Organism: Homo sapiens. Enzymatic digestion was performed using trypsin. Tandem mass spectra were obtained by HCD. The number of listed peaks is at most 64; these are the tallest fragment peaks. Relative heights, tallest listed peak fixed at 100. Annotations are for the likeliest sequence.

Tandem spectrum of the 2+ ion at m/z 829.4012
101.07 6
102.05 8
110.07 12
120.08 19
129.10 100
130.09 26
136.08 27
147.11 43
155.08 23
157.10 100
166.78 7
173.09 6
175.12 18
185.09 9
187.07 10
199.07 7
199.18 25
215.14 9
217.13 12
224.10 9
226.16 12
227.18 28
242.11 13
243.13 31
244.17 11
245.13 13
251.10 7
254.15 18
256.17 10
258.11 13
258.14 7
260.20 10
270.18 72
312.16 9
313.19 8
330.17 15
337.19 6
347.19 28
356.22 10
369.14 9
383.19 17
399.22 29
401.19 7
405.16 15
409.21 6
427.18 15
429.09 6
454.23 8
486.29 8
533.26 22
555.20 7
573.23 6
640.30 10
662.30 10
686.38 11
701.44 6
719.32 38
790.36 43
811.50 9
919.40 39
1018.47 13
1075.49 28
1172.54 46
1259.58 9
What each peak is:
y1 +K	147.11
y3 +AE	347.19
y5 +GE	533.26
y6 +E	662.30
y7 +G	719.32
y8 +A	790.36
y9 +E	919.40
y10 +V	1018.47
y11 +G	1075.49
y12 +P	1172.54
y13 +S	1259.58
b1 +(carb)-L	157.10
b2 +L	270.18
b3 +E	399.22
y1-NH3	130.09
y2-H2O	258.14
y3-NH3	330.17
a1	129.10
internal PG	155.08
internal SP	185.09
internal GE	187.07
internal LE-CO	215.14
internal SPG-H2O	224.10
internal SPG	242.11
internal LE	243.13
internal PGV	254.15
internal EAG	258.11
internal PGVE	383.19
internal PGVEA	454.23
immonium E	102.05
Proposed sequence: (carb)-LLESPGVEAGEGEAEK - 99%
Chemical formula: C69H112N18O29 | Mass error: +2.2 ppm | Intensity explained: 69% | Species: Homo sapiens | Order not shown by the fragments: G12-E13, A14-E15